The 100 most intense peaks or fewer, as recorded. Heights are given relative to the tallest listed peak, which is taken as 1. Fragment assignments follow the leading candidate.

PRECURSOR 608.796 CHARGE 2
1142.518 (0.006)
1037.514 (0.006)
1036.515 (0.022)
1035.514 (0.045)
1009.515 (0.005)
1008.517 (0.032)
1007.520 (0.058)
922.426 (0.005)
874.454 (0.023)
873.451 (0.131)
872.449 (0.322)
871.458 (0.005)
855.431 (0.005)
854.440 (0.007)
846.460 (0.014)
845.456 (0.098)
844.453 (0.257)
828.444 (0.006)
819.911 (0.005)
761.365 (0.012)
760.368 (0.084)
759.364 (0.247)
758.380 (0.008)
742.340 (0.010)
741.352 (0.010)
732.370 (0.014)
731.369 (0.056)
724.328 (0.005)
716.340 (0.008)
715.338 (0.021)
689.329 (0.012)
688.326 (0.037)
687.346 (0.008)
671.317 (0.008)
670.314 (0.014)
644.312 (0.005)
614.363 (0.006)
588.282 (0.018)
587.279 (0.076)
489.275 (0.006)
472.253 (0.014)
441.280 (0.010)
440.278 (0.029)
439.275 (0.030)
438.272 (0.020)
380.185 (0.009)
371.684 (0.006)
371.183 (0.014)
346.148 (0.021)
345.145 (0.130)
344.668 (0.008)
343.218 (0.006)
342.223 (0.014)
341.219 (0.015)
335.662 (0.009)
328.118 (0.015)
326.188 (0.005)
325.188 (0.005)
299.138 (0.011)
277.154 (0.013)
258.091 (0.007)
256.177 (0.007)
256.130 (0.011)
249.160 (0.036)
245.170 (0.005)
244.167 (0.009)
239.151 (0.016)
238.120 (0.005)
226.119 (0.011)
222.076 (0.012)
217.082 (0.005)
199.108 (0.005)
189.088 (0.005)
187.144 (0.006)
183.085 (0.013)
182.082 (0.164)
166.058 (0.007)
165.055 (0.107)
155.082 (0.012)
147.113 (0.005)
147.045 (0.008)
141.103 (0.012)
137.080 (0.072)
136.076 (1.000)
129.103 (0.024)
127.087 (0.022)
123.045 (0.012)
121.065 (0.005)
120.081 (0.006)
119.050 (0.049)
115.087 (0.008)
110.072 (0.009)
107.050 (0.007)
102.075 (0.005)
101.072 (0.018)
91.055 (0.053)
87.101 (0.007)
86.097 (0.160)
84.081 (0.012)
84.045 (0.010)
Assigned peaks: immonium Y at 136.076 | b8 at 872.449 | a8 at 844.453 | b7 at 759.364 | y1 at 182.082 | immonium L/I at 86.097 | b8 M+1 at 873.451 | y2 at 345.145 | a8 M+1 at 845.456 | b7 M+1 at 760.368 | b5 at 587.279 | immonium Y M+1 at 137.080 | a9 at 1007.520 | a7 at 731.369 | b9 at 1035.514 | b6 at 688.326 | internal-LY-CO at 249.160 | a9 M+1 at 1008.517 | b8 M+2 at 874.454 | b9 M+1 at 1036.515 | y2 M+1 at 346.148 | b5 M+1 at 588.282 | b2-NH3 at 239.151 | b4 at 472.253 | a7 M+1 at 732.370 | a8 M+2 at 846.460 | b6-H2O at 670.314 | b7-H2O^2+ at 371.183 | internal-LY at 277.154 | y1 M+1 at 183.085 | b6 M+1 at 689.329 | b7 M+2 at 761.365 | immonium E-H2O at 84.045 | b7-H2O at 741.352 | b7-NH3 at 742.340 | b7^2+ at 380.185 | b6-H2O^2+ at 335.662 | b6^2+ at 344.668 | b6-H2O M+1 at 671.317 | immonium L/I M+1 at 87.101 | b8-H2O at 854.440 | b2 at 256.177 | b9 M+2 at 1037.514 | b7-H2O^2+ M+1 at 371.684 | internal-SE-CO at 189.088 | internal-SE at 217.082 | a9 M+2 at 1009.515
Assignment: VRSEDTALYY
ID confidence: secure, 99%
Close rivals: -
Modified residues: none
Elemental formula: C54H81N13O19
Calculated monoisotopic mass: 1215.5772 Da
Matched intensity: 82%
Backbone bonds with an ion: 7 of 9
Residues whose order the peaks leave open: V1-R2, S3-E4

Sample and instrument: Digestion enzyme: trypsin. Fragmentation by HCD; spectra measured on Q Exactive HF.